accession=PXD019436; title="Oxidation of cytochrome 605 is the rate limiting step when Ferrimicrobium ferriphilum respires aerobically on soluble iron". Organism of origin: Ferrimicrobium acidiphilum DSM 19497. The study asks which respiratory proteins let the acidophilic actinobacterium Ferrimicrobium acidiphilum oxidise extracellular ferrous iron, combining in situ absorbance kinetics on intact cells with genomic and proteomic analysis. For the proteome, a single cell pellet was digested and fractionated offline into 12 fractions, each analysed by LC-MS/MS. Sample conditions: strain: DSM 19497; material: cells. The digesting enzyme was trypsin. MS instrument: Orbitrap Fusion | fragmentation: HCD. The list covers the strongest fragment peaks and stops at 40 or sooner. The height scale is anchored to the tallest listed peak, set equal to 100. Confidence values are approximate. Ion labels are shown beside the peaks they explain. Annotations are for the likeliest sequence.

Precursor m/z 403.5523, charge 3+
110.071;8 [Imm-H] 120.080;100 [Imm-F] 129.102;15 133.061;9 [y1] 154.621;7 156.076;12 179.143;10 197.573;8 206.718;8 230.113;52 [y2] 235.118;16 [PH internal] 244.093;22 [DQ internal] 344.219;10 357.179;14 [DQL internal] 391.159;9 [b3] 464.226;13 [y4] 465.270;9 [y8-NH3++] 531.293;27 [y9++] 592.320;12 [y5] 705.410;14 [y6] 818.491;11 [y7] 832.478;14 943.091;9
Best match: FDQLLKPHPN, probability 0.99
Mods: none | Formula: C56H85N15O15 | Calculated monoisotopic mass: 1207.6350 Da | Error: +0.1 ppm | Explained intensity: 77% | Bond coverage: 7 of 9 | Protein: Glutamine synthetase (glnA1, A0A0D8FVU3) | Protein positions: 112-121 | Precursor neutral mass: 1207.635 Da | Residues the ladder does not order: D2-Q3, P7-H8